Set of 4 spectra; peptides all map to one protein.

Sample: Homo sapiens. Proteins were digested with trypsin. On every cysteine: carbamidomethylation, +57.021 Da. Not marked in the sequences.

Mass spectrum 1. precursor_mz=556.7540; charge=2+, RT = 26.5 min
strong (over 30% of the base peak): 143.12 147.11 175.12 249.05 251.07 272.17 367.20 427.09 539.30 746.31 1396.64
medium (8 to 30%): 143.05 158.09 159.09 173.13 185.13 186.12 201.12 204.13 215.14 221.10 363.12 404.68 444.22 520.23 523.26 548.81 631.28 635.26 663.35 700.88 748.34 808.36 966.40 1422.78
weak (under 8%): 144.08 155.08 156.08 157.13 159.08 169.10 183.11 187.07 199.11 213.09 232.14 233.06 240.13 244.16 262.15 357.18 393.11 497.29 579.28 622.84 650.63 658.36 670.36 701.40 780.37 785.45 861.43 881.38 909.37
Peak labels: y1 +K = 147.11 | y2 +G = 204.13 | y3 +Y = 367.20 | y5 +PD = 579.28 | b5 = 631.28 | b6 +D = 746.31 | b7 +Y = 909.37 | b8 +G = 966.40 | y2-H2O = 186.12 | a7 = 881.38
Possible identities:
1. DDRFPDYGK: 99%

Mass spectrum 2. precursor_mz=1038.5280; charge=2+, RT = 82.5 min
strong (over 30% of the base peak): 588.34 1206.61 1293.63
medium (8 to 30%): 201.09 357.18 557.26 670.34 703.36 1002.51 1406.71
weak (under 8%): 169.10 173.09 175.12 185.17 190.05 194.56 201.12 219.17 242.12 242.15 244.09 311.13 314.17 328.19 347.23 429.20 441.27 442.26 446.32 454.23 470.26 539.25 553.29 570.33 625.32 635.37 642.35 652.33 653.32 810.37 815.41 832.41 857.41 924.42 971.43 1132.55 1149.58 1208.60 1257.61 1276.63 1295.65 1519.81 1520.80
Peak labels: y3 +SLK = 347.23 | y6 +PGS = 588.34 | y7 +D = 703.36 | y8 +E = 832.41 | y10 +GL = 1002.51 | y11 +F = 1149.58 | y12 +G = 1206.61 | y13 +S = 1293.63 | y14 +L = 1406.71 | y15 +L = 1519.81 | b2 +AE = 201.09 | b3 +L = 314.17 | b4 +D = 429.20 | b5 +Q = 557.26 | b6 +L = 670.34 | y6-H2O = 570.33 | y11-NH3 = 1132.55 | b5-H2O = 539.25 | b6-H2O = 652.33 | b6-NH3 = 653.32 | a2 = 173.09 | int(LS) = 201.12 | int(QL) = 242.15 | int(DQ) = 244.09 | int(LDQ) = 357.18 | int(LDQL) = 470.26
Possible identities:
1. AELDQLLSGFGLEDPGSSLK: 99%

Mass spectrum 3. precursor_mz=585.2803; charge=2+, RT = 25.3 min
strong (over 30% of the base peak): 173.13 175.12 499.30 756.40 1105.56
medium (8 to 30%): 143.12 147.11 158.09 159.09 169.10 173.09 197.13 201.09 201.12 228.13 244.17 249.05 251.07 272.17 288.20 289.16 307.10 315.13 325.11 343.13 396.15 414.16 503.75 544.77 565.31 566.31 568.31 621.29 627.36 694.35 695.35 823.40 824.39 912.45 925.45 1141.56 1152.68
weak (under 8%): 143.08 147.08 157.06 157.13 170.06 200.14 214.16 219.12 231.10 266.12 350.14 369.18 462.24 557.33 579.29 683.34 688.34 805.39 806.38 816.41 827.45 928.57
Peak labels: y1 +R = 175.12 | y3 +GG = 289.16 | y5 +PL = 499.30 | y6 +Q = 627.36 | y7 +E = 756.40 | b4 = 343.13 | b5 +A = 414.16 | y1-NH3 = 158.09 | b4-H2O = 325.11 | b5-H2O = 396.15 | a4 = 315.13 | int(LGG) = 228.13
Possible identities:
1. [Gln->pyro-Glu]-QGSSAEQPLGGR: 99%

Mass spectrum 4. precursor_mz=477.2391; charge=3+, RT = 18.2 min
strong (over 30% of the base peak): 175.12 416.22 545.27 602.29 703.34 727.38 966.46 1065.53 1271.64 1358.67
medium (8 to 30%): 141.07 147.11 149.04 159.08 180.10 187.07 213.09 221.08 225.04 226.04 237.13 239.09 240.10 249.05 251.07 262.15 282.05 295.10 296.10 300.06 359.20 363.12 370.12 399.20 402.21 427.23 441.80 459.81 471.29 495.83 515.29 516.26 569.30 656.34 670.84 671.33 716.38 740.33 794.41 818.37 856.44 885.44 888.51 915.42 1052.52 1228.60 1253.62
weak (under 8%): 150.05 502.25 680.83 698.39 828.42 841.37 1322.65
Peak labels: y1 +R = 175.12 | y2 +S = 262.15 | y3 +P = 359.20 | y3++ = 180.10 | y4 +G = 416.22 | y5 +E = 545.27 | y6 +G = 602.29 | y7 +T = 703.34 | y8 +D = 818.37 | y9 +P = 915.42 | y12 +SRL = 1271.64 | y13 +S = 1358.67 | b2 +AS = 159.08 | b4 +SR = 402.21 | b5 +L = 515.29 | b7 +PD = 727.38 | b8 +T = 828.42 | b9 +G = 885.44 | y4-NH3 = 399.20 | y12-H2O = 1253.62 | y13-H2O++ = 670.84 | y13-NH3++ = 671.33 | b2-H2O = 141.07 | int(GE) = 187.07 | int(PD) = 213.09
Possible identities:
1. ASSRLPDTGEGPSR: 99%

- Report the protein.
  Tensin-3 (TNS3, Q68CZ2).

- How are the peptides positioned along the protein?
  DDRFPDYGK (285-293), AELDQLLSGFGLEDPGSSLK (423-442), ASSRLPDTGEGPSR (742-755), QGSSAEQPLGGR (760-771).

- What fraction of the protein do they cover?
  55 out of 1445 residues (4%).